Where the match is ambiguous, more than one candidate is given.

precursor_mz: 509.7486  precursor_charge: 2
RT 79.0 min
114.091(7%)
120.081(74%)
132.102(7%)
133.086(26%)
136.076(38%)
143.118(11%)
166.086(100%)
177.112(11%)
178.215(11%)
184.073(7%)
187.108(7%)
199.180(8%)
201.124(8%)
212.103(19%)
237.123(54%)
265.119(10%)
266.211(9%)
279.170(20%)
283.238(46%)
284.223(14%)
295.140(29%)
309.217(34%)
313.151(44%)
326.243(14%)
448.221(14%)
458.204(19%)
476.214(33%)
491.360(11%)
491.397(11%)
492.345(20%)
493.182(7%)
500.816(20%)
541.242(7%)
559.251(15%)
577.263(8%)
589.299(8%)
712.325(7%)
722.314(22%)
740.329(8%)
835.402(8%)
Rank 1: TYPNTYIF - confident, 99%
Molecular formula: C50H67N9O14
Calculated monoisotopic mass: 1017.4807 Da
Explained intensity: 63%
Backbone bonds with an ion: 5 of 7
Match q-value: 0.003
From protein: Short transient receptor potential channel 4-associated protein (TRPC4AP, Q8TEL6)
Position in protein: 124-131
Residues the ladder does not order: T1-Y2, P3-N4
Annotated peaks: 166.086 = y(1); 279.170 = y(2); 265.119 = b(2); 476.214 = b(4); 577.263 = b(5); 740.329 = b(6); 458.204 = b(4)-18; 559.251 = b(5)-18; 722.314 = b(6)-18; 835.402 = b(7)-18; 237.123 = a(2); 448.221 = a(4); 212.103 = internal PN; 295.140 = internal PNT-18; 313.151 = internal PNT; 589.299 = internal PNTYI; 120.081 = immonium F; 136.076 = immonium Y

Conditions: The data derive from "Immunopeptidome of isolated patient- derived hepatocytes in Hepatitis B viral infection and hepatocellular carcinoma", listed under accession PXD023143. The sample was sourced from Homo sapiens. The sample: extract: HLA-I bound peptides (immunoprecipitation). A protease was not used on the sample before the peptides were measured. Spectra were recorded on Orbitrap Fusion Lumos using HCD fragmentation.